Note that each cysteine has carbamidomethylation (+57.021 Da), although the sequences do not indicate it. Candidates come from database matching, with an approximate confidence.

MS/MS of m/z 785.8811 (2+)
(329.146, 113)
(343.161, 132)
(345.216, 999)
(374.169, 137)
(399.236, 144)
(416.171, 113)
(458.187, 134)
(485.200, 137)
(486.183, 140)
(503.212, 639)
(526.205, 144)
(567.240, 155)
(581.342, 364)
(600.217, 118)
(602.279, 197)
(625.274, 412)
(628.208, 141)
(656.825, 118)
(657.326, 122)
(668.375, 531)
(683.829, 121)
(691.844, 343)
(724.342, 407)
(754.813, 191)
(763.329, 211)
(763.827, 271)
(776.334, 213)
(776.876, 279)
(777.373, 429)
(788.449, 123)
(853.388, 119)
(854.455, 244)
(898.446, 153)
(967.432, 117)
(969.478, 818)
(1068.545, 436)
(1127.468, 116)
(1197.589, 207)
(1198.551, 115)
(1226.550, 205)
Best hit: STANEVDWSHVPTK
Reliability: secure
Calculated mass: 1569.7423 Da | Error: +3.4 ppm | Backbone bonds with an ion: 9 of 13
Fragment assignments:
- int. NEV, 343.161
- y_3, 345.216
- b_4, 374.169
- int. NEVD, 458.187
- b_5-H2O, 485.200
- b_5-NH3, 486.183
- b_5, 503.212
- int. DWSH, 526.205
- y_5, 581.342
- b_6, 602.279
- y_6, 668.375
- y_12++, 691.844
- precursor-H2O++, 776.876
- precursor-NH3++, 777.373
- y_7, 854.455
- y_8, 969.478
- y_9, 1068.545
- b_10, 1127.468
- y_10, 1197.589
- a_11, 1198.551
- b_11, 1226.550

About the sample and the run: Organism(s): Adineta vaga. The proteins were cleaved with trypsin. Mass spectrometer used: timsTOF Pro.